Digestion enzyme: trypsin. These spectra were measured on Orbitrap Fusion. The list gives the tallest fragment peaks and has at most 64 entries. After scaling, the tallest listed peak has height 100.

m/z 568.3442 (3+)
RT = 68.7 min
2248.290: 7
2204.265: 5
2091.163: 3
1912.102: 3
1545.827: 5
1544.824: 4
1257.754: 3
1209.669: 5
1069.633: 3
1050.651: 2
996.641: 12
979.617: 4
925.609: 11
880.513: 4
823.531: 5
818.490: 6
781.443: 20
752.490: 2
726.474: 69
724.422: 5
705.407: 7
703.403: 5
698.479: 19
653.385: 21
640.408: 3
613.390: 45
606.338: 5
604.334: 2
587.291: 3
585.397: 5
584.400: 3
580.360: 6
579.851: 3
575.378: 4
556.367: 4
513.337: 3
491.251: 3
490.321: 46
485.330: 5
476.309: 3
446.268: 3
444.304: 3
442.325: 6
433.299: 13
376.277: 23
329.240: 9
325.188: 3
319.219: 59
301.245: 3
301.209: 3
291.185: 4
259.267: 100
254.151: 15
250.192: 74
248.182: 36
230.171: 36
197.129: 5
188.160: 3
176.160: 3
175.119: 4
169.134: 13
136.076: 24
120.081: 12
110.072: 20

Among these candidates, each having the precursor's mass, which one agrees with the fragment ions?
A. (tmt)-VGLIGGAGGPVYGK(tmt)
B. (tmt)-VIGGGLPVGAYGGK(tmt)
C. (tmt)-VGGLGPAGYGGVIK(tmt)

B

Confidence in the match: 99%
Marked peaks:
376.277 → y1
433.299 → y2
490.321 → y3
653.385 → y4
724.422 → y5
781.443 → y6
880.513 → y7
329.240 → b1
442.325 → b2
556.367 → b4
613.390 → b5
726.474 → b6
823.531 → b7
979.617 → b9
1050.651 → b10
301.245 → a1
585.397 → a5
698.479 → a6
254.151 → int. PVG
325.188 → int. GGLP
136.076 → imm Y
230.171 → cleaved tag